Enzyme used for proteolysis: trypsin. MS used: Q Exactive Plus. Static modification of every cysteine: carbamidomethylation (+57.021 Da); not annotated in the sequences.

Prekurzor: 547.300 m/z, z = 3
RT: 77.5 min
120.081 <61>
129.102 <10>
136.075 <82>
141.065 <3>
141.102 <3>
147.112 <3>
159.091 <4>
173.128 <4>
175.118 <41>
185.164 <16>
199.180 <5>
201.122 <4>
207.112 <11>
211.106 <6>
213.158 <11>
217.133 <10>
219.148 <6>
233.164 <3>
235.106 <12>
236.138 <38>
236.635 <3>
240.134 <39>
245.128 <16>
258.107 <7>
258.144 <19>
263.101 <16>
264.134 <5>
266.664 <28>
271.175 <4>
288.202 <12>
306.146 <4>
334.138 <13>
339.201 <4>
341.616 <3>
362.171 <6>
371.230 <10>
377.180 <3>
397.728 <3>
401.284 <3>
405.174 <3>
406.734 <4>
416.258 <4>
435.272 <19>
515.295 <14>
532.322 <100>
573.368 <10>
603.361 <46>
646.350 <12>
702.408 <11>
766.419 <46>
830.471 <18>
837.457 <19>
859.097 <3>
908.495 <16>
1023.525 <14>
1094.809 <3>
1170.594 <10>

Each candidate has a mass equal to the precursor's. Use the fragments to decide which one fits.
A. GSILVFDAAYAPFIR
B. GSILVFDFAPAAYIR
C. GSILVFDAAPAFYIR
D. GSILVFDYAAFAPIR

The answer is GSILVFDAAYAPFIR, option A. Matched b and y ions stand at 13 for A, 7 for B, 9 for C and 8 for D.

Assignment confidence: firm
Matched peaks:
- 532.322: y4
- 136.075: imm. Y
- 120.081: imm. F
- 766.419: y6
- 603.361: y5
- 175.118: y1
- 240.134: b3-H2O
- 266.664: y4(2+)
- 837.457: y7
- 435.272: y3
- 258.144: b3
- 245.128: int(PF)
- 908.495: y8
- 185.164: int(LV-CO)
- 263.101: int(FD)
- 1023.525: y9
- 515.295: y4-NH3
- 334.138: int(FDA)
- 235.106: int(AY)
- 288.202: y2
- 207.112: int(AY-CO)
- 213.158: int(LV)
- 1170.594: y10
- 217.133: int(PF-CO)
- 371.230: b4
- 258.107: int(DAA)
- 362.171: int(VFD)
- 271.175: y2-NH3
- 173.128: int(SI-CO)
- 306.146: int(AAY)
- 201.122: int(SI)
- 405.174: int(FDAA)
- 377.180: int(AAYA)